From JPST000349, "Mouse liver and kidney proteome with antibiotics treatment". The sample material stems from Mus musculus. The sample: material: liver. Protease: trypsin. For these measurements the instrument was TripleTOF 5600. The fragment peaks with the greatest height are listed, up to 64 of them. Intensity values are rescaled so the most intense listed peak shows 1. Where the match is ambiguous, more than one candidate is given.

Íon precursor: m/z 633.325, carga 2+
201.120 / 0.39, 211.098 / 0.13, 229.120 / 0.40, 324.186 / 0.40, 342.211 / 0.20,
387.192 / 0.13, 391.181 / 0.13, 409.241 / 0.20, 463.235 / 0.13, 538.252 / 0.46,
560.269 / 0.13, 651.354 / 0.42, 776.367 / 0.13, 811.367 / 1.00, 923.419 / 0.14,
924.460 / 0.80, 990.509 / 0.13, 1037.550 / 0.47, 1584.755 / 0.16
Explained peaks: 811.367 -> y6+; 924.460 -> y7+; 1037.550 -> y8+; 538.252 -> y4+; 324.186 -> b3-H2O+; 229.120 -> b2+; 201.120 -> a2+; 342.211 -> b3+; 391.181 -> y3+; 990.509 -> b8+
Leading candidate: EVLLC(cam)LFDEK (99%)
Chemical formula: C57H92N12O18S
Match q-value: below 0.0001
Protein: Tryptophan 2,3-dioxygenase (Tdo2, P48776)
Position in protein: 262-271
Stretches of unproven order: E1-V2, C5-L6, E9-K10